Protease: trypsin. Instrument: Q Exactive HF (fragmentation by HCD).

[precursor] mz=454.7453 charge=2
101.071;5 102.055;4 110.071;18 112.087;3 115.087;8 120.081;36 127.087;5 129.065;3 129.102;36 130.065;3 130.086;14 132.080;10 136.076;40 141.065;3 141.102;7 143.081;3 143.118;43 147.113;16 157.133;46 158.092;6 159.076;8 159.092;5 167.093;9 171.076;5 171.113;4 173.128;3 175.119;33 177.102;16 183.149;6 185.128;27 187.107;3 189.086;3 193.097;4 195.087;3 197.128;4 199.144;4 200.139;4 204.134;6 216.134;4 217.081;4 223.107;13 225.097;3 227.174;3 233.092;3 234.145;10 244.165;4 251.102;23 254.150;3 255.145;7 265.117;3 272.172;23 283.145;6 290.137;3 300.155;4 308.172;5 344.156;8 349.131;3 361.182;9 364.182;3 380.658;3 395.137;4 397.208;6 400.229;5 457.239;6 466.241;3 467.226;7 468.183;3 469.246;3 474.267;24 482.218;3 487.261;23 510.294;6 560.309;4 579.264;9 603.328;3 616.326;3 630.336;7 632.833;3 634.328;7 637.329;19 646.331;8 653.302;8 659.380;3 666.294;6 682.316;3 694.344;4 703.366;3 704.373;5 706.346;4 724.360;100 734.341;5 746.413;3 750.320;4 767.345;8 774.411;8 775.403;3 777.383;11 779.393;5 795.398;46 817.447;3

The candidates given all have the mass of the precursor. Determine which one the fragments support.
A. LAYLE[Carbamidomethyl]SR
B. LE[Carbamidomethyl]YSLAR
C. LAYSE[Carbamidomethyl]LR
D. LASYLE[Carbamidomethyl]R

Answer: D, LASYLE[Carbamidomethyl]R.

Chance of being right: 90%
Peak annotations: 175.119 (y1 +R); 361.182 (y2 +E[Carbamidomethyl]); 474.267 (y3 +L); 637.329 (y4 +Y); 724.360 (y5 +S); 795.398 (y6 +A); 185.128 (b2 +LA); 158.092 (y1-NH3); 344.156 (y2-NH3); 457.239 (y3-NH3); 706.346 (y5-H2O); 777.383 (y6-H2O); 254.150 (b3-H2O); 157.133 (a2); 244.165 (a3); 112.087 (imm R-NH3); 136.076 (imm Y)